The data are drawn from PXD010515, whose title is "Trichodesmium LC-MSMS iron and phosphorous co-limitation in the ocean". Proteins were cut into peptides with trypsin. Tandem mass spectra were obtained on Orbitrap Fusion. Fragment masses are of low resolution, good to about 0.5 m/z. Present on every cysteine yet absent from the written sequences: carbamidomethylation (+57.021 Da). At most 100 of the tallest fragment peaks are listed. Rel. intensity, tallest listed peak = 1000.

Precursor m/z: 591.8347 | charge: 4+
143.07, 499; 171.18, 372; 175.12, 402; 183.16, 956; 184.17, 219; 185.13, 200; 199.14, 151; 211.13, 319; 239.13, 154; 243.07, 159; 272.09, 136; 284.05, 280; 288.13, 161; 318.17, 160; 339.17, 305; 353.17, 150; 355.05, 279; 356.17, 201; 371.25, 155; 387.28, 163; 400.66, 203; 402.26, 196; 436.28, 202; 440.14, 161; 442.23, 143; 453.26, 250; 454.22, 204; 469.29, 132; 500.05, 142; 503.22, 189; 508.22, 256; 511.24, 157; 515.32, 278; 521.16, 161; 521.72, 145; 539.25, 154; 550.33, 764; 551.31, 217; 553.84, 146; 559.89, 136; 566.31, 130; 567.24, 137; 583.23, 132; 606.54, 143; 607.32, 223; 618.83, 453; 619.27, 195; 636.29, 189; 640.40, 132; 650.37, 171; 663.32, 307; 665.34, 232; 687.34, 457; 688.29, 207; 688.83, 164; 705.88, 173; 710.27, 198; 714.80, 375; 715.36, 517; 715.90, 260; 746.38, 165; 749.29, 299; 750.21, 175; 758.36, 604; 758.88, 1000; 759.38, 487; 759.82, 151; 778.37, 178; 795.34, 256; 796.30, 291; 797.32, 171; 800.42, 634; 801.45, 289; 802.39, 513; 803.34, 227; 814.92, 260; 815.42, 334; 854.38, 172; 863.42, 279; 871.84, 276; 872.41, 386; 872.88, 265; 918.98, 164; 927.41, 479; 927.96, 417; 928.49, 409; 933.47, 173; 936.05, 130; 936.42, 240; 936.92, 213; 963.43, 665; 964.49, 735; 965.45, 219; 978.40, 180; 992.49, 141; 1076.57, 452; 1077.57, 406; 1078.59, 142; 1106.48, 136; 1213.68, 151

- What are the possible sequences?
  GIIPIQNLSGTGHIYHLYVIR (near certain)

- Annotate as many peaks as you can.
  y(1) (175.12); y(2) (288.13); y(3) (387.28); y(4) (550.33); y(5) (663.32); y(6) (800.42); y(6)^2+ (400.66); y(7) (963.43); y(8) (1076.57); y(9) (1213.68); y(9)^2+ (607.32); y(12)^2+ (715.36); y(13)^2+ (758.88); y(14)^2+ (815.42); y(15)^2+ (872.41); y(16)^2+ (936.05); y(17)^2+ (992.49); b(2) (171.18); a(2) (143.07); a(4) (353.17); y(4) M+1 (551.31); y(6) M+1 (801.45)

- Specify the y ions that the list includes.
  y1, y2, y3, y4, y5, y6, y7, y8, y9, y12, y13, y14, y15, y16 and y17.